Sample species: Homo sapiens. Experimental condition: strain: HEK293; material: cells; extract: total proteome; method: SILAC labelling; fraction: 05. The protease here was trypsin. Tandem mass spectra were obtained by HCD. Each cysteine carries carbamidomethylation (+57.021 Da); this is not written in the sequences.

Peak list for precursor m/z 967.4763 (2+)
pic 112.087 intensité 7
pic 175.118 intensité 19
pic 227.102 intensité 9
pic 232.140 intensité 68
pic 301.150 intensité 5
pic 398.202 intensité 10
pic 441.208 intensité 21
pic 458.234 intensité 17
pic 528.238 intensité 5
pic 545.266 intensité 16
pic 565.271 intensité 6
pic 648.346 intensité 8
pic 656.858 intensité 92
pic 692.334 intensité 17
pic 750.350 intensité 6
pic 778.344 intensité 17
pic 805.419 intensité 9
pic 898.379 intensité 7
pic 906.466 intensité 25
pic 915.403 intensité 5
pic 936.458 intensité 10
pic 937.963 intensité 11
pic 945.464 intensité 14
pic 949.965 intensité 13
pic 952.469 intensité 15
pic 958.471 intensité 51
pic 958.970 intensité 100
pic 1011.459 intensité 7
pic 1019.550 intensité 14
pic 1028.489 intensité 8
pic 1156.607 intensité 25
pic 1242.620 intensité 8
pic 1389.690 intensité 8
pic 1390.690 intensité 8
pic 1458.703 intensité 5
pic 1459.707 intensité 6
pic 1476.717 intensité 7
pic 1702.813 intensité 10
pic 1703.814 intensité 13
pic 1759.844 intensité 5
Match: GSSAGFDRHITIFSPEGR
ID confidence: very high
Molecular formula: C84H128N26O27; Matched intensity: 89%; Backbone bonds with an ion: 10 of 17; Taxon: Homo sapiens
Ions assigned:
pic 112.087 intensité 7 "R-NH3 immonium"
pic 175.118 intensité 19 "y1"
pic 227.102 intensité 9 "internal-PE"
pic 232.140 intensité 68 "y2"
pic 301.150 intensité 5 "n/a"
pic 398.202 intensité 10 "n/a"
pic 441.208 intensité 21 "y4-NH3"
pic 458.234 intensité 17 "y4"
pic 528.238 intensité 5 "y5-NH3"
pic 545.266 intensité 16 "y5"
pic 565.271 intensité 6 "b11²⁺"
pic 648.346 intensité 8 "y11-NH3²⁺"
pic 656.858 intensité 92 "y11²⁺"
pic 692.334 intensité 17 "y6"
pic 750.350 intensité 6 "a8"
pic 778.344 intensité 17 "b8"
pic 805.419 intensité 9 "y7"
pic 898.379 intensité 7 "b9-NH3"
pic 906.466 intensité 25 "y8"
pic 915.403 intensité 5 "b9"
pic 936.458 intensité 10 "n/a"
pic 937.963 intensité 11 "n/a"
pic 945.464 intensité 14 "n/a"
pic 949.965 intensité 13 "n/a"
pic 952.469 intensité 15 "n/a"
pic 958.471 intensité 51 "p-H2O²⁺"
pic 958.970 intensité 100 "p-NH3²⁺"
pic 1011.459 intensité 7 "b10-NH3"
pic 1019.550 intensité 14 "y9"
pic 1028.489 intensité 8 "b10"
pic 1156.607 intensité 25 "y10"
pic 1242.620 intensité 8 "b12"
pic 1389.690 intensité 8 "b13"
pic 1390.690 intensité 8 "b13 isotope"
pic 1458.703 intensité 5 "b14-H2O"
pic 1459.707 intensité 6 "b14-H2O isotope"
pic 1476.717 intensité 7 "b14"
pic 1702.813 intensité 10 "b16"
pic 1703.814 intensité 13 "b16 isotope"
pic 1759.844 intensité 5 "b17"